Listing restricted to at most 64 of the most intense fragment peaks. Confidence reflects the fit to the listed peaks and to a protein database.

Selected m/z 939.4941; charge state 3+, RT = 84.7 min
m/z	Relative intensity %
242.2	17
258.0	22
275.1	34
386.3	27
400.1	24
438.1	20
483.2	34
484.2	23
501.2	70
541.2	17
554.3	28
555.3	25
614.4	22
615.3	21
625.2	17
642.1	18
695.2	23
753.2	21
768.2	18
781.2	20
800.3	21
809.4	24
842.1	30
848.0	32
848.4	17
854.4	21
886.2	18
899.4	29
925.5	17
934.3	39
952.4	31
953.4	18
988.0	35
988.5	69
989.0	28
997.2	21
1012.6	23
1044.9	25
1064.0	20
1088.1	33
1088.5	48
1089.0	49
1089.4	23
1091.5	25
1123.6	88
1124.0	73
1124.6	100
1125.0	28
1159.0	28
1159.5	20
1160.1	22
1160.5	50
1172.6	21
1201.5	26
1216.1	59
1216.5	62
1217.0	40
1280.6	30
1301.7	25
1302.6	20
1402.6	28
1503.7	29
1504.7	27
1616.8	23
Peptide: SGLQNAASIAGMVLTTEC(+57.02)IVADLPEKK - 99%
Formula: C120H206N32O41S2
Observed mass: 2815.460 Da
Stretches of unproven order: S1-L3, S8-I9, G11-V13, A21-D22, P24-E25
Fragment matches: b3 (258.0), y2 (275.1), b4 or y3-H2O (386.3), y4-H2O or b5-NH3 (483.2), y4 (501.2), b6-NH3 (554.3), y5 (614.4), b7-NH3 (625.2), b7 (642.1), y7 (800.3), y14++ (809.4), y8 (899.4), y17++ (952.4), y18++ (988.5), y9 (1012.6), y19++ or b21++ (1044.9), y20++ (1088.5), y21++ (1123.6), y22++ (1159.5), y10 (1172.6), y23++ (1216.5), y24++ (1280.6), y11 (1301.7), y11 isotope (1302.6), y12 (1402.6), y13 (1503.7), y13 isotope (1504.7), y14 (1616.8)

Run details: 100–120 l seawater filtered on 3 µm and 0.2 µm filters; SDS/HEPES extraction, magnetic bead (SP3) cleanup, trypsin digestion; C18 nanoLC, 100-min gradient, Orbitrap Fusion DDA with ion-trap MS/MS; label-free spectral counting. Conditions of this sample: organism: marine plankton community; material: filtered near-surface seawater particles. The protease used was trypsin. The instrument in this experiment was Orbitrap Fusion; ions were fragmented by HCD. Fragment masses are of low resolution, good to about 0.5 m/z.